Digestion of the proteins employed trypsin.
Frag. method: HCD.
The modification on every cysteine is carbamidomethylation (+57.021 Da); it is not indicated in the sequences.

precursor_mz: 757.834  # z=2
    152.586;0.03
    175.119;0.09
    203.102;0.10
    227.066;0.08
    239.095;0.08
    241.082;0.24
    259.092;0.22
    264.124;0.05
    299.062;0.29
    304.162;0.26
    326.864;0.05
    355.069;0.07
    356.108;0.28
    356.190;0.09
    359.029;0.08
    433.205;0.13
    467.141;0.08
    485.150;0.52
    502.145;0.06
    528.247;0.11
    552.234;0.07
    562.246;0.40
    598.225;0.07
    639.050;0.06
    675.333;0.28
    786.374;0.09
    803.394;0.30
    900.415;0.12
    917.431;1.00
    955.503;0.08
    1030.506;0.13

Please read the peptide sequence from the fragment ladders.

The precursor, m/z 757.834 with charge state 2+, has neutral mass 1513.653 Da.

Start at 19.018 (water plus a proton) and follow the y series from the C-terminus:
y1 175.119: +156.101 = R
y2 304.162: +129.043 = E
y3 433.205: +129.043 = E
y4 562.246: +129.041 = E
y5 675.333: +113.087 = L/I
y6 803.394: +128.061 = Q
y7 917.431: +114.037 = N
y8 1030.506: +113.075 = L/I
Taking the last y ion from MH+ leaves 484.15 = residues not identified by this step

With a proton (1.007) as the starting point, the b ladder from the N-terminus reads:
b ion 227.066: +226.059 = residues not identified by this step
b ion 356.108: +129.042 = E
b ion 485.150: +129.042 = E

These steps get as far as <gap 226.059>EELNQLEEER, leaving the gaps open. Any L could be I.

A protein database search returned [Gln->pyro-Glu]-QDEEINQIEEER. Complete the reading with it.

Gap 226.059 -> [Gln->pyro-Glu]-QD (226.059)
The peptide's calculated mass is 1513.653 Da.

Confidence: 99%
Labelled peaks: 175.119 (y1); 304.162 (y2); 433.205 (y3); 562.246 (y4); 675.333 (y5); 803.394 (y6); 917.431 (y7); 1030.506 (y8); 227.066 (b2); 356.108 (b3); 485.150 (b4); 900.415 (y7-NH3); 467.141 (b4-H2O); 241.082 (internal-EE-H2O); 259.092 (internal-EE); 356.190 (internal-INQ)